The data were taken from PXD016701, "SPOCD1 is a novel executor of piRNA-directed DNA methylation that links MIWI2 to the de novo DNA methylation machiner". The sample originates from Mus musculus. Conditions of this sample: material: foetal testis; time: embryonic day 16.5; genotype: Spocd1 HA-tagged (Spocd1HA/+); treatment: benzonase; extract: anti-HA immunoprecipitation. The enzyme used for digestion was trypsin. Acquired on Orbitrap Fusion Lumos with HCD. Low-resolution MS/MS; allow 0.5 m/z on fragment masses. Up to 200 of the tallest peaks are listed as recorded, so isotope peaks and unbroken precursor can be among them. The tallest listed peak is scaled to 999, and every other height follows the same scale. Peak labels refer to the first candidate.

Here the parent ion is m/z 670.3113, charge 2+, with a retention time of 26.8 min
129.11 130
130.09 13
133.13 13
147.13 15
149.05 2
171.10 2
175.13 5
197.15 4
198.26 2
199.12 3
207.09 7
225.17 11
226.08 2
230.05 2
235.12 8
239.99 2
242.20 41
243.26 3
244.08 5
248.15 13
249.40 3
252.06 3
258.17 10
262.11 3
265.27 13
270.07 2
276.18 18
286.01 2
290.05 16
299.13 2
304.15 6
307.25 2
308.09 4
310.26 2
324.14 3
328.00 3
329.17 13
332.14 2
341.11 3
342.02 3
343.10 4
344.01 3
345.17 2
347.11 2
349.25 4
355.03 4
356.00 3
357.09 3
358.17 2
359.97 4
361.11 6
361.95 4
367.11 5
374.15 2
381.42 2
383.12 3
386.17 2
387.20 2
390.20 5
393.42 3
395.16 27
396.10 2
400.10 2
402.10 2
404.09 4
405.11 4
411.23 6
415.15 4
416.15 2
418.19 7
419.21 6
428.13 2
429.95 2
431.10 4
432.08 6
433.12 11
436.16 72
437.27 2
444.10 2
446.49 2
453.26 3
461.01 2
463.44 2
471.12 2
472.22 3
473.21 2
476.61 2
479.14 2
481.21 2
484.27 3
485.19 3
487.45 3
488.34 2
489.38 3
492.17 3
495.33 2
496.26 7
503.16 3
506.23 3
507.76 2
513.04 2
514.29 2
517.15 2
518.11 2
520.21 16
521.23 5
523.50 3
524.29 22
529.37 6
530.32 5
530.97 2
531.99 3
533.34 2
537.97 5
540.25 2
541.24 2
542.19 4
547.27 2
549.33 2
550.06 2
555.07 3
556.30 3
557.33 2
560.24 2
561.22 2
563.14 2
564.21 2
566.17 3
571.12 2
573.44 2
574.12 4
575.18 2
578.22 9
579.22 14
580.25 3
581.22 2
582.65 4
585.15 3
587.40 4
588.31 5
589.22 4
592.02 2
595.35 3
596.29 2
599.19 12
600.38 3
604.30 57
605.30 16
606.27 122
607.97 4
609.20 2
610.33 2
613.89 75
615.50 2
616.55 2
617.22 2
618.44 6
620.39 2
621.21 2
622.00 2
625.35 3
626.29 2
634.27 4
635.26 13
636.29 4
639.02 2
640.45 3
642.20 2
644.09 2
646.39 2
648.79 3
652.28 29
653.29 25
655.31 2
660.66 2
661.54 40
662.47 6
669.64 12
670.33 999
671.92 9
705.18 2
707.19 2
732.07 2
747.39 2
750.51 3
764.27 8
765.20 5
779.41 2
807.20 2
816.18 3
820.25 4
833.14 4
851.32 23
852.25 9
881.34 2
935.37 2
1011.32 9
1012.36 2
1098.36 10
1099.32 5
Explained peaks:
  147.13 y1
  248.15 y2
  349.25 y3
  520.21 y5
  635.26 y6
  764.27 y7
  851.32 y8
  1011.32 y9
  1098.36 y10
  613.89 y11++
  242.20 b2
  329.17 b3
  820.25 b7
  129.11 y1-H2O
  225.17 b2-NH3
  472.22 b4-NH3
  661.54 prec-H2O++
  521.23 y5 iso1
  636.29 y6 iso1
  765.20 y7 iso1
  852.25 y8 iso1
  1012.36 y9 iso1
  1099.32 y10 iso1
Peptide: LKSC(cam)SEDGNTTK
Certainty: 0.99
Runners-up: none
Modifications: carbamidomethylation on C4
Monoisotopic mass: 1338.6085 Da
Error: -0.4 ppm
Share of listed intensity explained: 19%
Cleavages seen: 10 of 11
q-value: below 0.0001
Precursor neutral mass: 1338.608 Da
Residues the ladder does not order: G8-N9